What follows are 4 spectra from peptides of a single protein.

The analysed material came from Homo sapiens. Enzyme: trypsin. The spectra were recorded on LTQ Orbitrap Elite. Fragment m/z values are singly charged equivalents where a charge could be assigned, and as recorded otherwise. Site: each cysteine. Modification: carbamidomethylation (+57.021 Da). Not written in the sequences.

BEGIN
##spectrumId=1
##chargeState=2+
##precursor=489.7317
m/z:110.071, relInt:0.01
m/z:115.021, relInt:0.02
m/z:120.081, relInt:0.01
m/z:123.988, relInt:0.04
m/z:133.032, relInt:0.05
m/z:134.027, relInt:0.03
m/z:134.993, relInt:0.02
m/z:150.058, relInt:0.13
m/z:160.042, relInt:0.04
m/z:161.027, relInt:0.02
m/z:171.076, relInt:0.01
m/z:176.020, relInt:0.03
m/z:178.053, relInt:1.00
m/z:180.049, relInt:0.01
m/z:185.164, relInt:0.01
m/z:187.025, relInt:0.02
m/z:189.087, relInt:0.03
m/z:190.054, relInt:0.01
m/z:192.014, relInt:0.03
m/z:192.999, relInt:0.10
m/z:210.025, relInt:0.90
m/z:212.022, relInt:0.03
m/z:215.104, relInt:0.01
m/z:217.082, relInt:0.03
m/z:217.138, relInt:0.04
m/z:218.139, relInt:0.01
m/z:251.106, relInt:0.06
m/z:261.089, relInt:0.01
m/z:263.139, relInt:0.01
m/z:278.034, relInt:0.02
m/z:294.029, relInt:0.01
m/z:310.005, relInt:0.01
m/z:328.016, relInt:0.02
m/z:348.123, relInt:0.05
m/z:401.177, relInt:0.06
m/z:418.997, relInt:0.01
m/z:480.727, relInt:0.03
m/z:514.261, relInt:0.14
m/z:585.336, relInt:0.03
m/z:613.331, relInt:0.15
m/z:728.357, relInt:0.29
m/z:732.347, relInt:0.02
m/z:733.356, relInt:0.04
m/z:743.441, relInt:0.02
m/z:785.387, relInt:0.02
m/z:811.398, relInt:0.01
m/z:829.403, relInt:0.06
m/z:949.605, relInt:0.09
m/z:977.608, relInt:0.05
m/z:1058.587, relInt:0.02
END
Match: REDIVDTM 99%
Annotated peaks:
ion	m/z
y1	150.06
y2	251.11
b3	401.18
b4	514.26
b5	613.33
b6	728.36
b7	829.40
y3-H2O	348.12
b7-H2O	811.40
a5	585.34
p-H2O++	480.73

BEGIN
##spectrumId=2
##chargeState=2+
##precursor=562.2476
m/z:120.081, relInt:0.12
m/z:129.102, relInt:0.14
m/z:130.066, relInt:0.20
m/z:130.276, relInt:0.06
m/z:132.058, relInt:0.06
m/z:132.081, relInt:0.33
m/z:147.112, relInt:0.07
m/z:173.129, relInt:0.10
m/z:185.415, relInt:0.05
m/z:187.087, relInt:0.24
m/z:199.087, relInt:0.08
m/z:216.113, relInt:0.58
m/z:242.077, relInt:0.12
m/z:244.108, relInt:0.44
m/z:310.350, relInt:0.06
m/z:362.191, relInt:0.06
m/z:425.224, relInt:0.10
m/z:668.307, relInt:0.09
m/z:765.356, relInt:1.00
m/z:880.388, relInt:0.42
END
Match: GWDPNEMFK 99%
Annotated peaks:
ion	m/z
y1	147.11
y3	425.22
y5	668.31
y6	765.36
y7	880.39
b2	244.11
y1-H2O	129.10
a2	216.11
immonium F	120.08

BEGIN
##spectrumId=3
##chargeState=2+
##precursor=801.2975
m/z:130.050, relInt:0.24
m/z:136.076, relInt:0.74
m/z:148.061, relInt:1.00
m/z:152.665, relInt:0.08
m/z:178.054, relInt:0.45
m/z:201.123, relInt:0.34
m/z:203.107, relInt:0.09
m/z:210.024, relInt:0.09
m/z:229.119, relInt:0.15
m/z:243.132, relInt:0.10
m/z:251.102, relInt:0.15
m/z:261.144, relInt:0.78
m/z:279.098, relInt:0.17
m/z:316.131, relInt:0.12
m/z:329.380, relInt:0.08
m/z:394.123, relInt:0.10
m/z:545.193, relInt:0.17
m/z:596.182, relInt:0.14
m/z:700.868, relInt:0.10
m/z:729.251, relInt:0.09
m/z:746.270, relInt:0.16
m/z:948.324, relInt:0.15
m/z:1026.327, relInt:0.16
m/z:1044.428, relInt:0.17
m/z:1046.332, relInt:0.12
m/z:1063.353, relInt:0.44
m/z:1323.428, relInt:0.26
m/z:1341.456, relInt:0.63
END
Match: WEGGDSNSDDYDLE 99%
Annotated peaks:
ion	m/z
y1	148.06
y2	261.14
b2	316.13
b5	545.19
b7	746.27
b9	948.32
b10	1063.35
b12	1341.46
y1-H2O	130.05
y2-H2O	243.13
b7-NH3	729.25
b10-NH3	1046.33
b12-H2O	1323.43
internal DL-CO	201.12
internal DL	229.12
internal DY-CO	251.10
internal DY	279.10
internal DDY	394.12
immonium Y	136.08

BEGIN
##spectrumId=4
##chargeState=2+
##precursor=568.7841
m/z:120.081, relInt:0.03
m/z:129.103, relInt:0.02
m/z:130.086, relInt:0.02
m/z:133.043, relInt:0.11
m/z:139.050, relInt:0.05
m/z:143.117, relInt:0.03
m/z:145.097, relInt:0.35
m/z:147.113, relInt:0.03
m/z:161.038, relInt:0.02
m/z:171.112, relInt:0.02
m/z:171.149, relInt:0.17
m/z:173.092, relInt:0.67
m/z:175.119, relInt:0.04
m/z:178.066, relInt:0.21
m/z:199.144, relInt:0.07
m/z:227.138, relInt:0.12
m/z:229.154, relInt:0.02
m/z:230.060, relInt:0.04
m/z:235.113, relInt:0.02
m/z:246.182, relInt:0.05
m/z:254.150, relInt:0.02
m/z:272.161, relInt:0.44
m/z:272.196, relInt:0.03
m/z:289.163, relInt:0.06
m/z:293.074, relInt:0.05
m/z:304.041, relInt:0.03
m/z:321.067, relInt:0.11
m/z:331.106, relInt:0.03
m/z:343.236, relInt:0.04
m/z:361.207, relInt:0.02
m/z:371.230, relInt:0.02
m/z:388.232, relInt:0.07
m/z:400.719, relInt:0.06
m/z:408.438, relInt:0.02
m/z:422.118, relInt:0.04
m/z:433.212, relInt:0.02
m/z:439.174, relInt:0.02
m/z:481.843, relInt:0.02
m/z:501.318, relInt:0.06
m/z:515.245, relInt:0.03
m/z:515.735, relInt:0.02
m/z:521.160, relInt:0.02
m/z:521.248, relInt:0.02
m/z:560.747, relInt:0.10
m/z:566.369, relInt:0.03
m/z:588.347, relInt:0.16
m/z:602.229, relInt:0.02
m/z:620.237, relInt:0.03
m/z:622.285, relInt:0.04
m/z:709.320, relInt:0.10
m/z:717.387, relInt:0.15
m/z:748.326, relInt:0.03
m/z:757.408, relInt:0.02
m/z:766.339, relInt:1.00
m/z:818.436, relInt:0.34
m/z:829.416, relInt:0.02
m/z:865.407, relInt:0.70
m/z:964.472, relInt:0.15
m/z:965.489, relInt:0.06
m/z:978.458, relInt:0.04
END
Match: TAVVGSTCDVK 99%
Annotated peaks:
ion	m/z
y1	147.11
y2	246.18
y3	361.21
y4	521.25
y5	622.29
y6	709.32
y7	766.34
y8	865.41
y8++	433.21
y9	964.47
b2	173.09
b3	272.16
b4	371.23
y1-H2O	129.10
y1-NH3	130.09
y2-NH3	229.15
y7-H2O	748.33
b3-H2O	254.15
a2	145.10
a4	343.24
internal AV-CO	143.12
internal AV	171.11
internal VV-CO	171.15
internal VV	199.14
immonium C(cam)	133.04

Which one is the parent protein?
Ataxin-2-like protein (ATXN2L, Q8WWM7).

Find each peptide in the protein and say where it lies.
TAVVGSTCDVK (128-138), REDIVDTM (176-183), WEGGDSNSDDYDLE (231-244), GWDPNEMFK (250-258).

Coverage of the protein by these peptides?
Sequence coverage: 42/1075 residues, 4%.